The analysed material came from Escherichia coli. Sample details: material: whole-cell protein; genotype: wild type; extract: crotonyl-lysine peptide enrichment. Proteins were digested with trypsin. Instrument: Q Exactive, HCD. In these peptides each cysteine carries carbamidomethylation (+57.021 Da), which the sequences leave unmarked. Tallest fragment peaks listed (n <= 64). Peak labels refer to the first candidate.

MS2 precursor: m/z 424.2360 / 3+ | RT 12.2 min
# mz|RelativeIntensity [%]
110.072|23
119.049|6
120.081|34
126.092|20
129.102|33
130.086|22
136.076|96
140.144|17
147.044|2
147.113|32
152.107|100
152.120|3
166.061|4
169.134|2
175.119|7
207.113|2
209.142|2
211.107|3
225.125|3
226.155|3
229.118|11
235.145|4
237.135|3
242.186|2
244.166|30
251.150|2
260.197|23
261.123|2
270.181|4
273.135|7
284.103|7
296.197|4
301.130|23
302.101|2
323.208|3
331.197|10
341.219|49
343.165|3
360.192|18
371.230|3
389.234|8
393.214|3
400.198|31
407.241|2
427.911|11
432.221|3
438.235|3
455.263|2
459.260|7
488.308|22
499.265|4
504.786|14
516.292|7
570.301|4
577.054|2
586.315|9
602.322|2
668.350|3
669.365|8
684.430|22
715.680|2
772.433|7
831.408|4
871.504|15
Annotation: 136.08 is Y immonium, 341.22 is y(3)+, 120.08 is F immonium, 129.10 is y(1)-H2O+, 147.11 is y(1)+, 400.20 is b(3)+, 244.17 is y(2)+, 110.07 is H immonium, 301.13 is internal YH, 130.09 is y(1)-NH3+, 126.09 is K(ac)-NH3 immonium, 871.50 is y(7)+, 504.79 is y(8)++, 586.32 is y(9)++, 669.37 is b(5)+, 273.14 is internal YH-CO, 772.43 is y(6)+, 270.18 is internal VK[+42.0106], 499.27 is b(4)+, 235.15 is a(2)+, 570.30 is internal YHVK[+42.0106], 438.24 is y(4)-NH3+, 237.14 is internal HV, 226.16 is y(2)-H2O+, 432.22 is internal K[+42.0106]FN, 323.21 is y(3)-H2O+, 455.26 is y(4)+, 407.24 is internal HVK[+42.0106], 209.14 is internal HV-CO, 242.19 is internal VK[+42.0106]-CO
Putative IDs:
#1 VYHVK[+42.0106]FNPPK	90%
Mods: acetylation on K5; Mass error: -0.6 ppm; Share of listed intensity explained: 60%; Cleavages seen: 9 of 9; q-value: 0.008; Organism: Escherichia coli; Order not shown by the fragments: none